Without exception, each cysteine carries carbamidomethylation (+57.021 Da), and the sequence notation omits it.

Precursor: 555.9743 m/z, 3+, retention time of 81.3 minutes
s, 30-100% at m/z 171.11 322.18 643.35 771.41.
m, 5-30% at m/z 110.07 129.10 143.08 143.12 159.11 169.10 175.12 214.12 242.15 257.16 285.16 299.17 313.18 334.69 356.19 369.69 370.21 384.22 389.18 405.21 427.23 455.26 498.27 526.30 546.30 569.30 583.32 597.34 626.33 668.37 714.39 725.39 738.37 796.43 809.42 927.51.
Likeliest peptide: VAAAAAAAAAGVGAPGSGLGR, very high
Mods: none | Chemical formula: C70H120N24O23 | Theoretical neutral mass: 1664.8958 Da | Mass error: +3.2 ppm | Share of listed intensity explained: 74% | Bond coverage: 14 of 20 | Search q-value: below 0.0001 | Source protein: Central apparatus associated protein C1a-86 (CHLRE_02g112100v5, Q45QX3) | Location: 772-792 | Protein's organism: Chlamydomonas reinhardtii | Neutral mass: 1664.901 Da
Ions assigned: 175.12 = y1, 546.30 = y6, 643.35 = y7, 322.18 = y7 2+, 714.39 = y8, 771.41 = y9, 927.51 = y11, 171.11 = b2, 242.15 = b3, 384.22 = b5, 455.26 = b6, 526.30 = b7, 597.34 = b8, 668.37 = b9, 796.43 = b11, 626.33 = y7-NH3, 427.23 = y10-NH3 2+, 143.12 = a2, 143.08 = internal AA, 169.10 = internal AP, 214.12 = internal AAA, 285.16 = internal AAAA, 299.17 = internal AAGV

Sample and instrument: The sample originates from Chlamydomonas reinhardtii. Cilia isolated by pH shock deciliation and sucrose gradient; RIPA lysis, acetone precipitation, reduction/alkylation, trypsin digestion in SDC; nano-LC C18 (EASY-nLC1200) on Q Exactive HF-X, DDA top 20 HCD; label-free quantification. Sample conditions: strain: 21gr (CC-1690, mt+); genotype: wild type; material: cilia. Protein cleavage by trypsin. Fragmentation type: HCD.